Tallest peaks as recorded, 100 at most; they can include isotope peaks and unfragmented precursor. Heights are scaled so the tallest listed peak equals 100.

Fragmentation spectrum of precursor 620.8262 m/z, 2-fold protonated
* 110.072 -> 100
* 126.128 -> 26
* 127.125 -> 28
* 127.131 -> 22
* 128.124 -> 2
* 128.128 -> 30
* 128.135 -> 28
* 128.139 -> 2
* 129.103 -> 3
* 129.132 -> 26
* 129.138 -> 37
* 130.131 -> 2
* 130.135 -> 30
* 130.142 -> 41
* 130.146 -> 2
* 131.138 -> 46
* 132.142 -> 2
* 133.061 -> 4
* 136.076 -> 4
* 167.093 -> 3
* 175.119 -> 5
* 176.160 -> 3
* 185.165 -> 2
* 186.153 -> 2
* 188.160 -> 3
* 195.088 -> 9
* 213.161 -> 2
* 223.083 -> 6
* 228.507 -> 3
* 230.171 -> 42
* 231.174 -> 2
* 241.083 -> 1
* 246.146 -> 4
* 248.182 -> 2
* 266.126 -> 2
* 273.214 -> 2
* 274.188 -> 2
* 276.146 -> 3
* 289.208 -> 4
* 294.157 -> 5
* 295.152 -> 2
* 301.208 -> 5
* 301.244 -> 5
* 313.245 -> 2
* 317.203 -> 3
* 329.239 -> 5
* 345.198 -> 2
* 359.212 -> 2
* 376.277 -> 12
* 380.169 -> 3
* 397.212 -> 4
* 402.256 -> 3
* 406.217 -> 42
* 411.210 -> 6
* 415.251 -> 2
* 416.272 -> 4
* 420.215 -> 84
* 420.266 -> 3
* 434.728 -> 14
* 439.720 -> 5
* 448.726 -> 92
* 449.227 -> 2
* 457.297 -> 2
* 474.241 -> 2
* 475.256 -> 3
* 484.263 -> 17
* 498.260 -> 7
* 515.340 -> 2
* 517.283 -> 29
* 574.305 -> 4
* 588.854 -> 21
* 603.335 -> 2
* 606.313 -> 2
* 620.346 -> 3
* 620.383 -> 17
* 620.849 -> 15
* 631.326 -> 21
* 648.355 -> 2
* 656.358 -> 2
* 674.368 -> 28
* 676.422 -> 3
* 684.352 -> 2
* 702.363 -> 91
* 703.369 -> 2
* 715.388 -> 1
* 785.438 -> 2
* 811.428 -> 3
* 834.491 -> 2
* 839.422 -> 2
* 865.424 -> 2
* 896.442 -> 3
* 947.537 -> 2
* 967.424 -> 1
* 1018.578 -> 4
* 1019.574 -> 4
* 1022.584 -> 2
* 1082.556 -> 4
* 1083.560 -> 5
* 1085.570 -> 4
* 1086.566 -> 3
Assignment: [+229.1629]-ATDGGAHGVIN
Chance of being right: 99%
PTMs: a TMT 6/10/11-plex tag on the N-terminus
Formula: C49[13C]4H86N15[15N]O18
Monoisotopic mass: 1239.6411 Da
Mass error: -2.6 ppm
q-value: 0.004
Source protein: Alcohol dehydrogenase 1 (ADH1, P00330)
Position in protein: 235-245
Protein's organism: Saccharomyces cerevisiae
Measured neutral mass: 1239.638 Da
Stretches of unproven order: none
Labelled peaks: imm. H 110.072, reporter 126.128, reporter 127.125, reporter 127.131, reporter 128.124, reporter 128.128, reporter 128.135, reporter 128.139, reporter 129.132, reporter 129.138, reporter 130.131, reporter 130.135, reporter 130.142, reporter 130.146, reporter 131.138, reporter 13C 132.142, y1 133.061, HG-CO internal 167.093, VI-CO internal 185.165, HG internal 195.088, VI internal 213.161, whole tag 230.171, whole tag 13C 231.174, y2 246.146, GAH internal 266.126, a1 273.214, HGV internal 294.157, b1 301.208, b2 402.256, b7-H2O^2 411.210, b7^2 420.215, b8-H2O^2 439.720, b8^2 448.726, b8^2 13C 449.227, b9^2 498.260, b3 517.283, b4 574.305, a5 603.335, b5 631.326, a6 674.368, b6-H2O 684.352, b6 702.363, b6 13C 703.369, a7 811.428, b7 839.422, b8 896.442

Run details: The biological material was derived from Saccharomyces cerevisiae. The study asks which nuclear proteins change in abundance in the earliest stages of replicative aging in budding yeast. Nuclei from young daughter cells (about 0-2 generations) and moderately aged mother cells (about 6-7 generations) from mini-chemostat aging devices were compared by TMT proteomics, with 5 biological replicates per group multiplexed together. Experimental condition: strain: BY4743 (diploid); material: isolated nuclei. Proteolytic enzyme: trypsin. Acquisition was done on Q Exactive.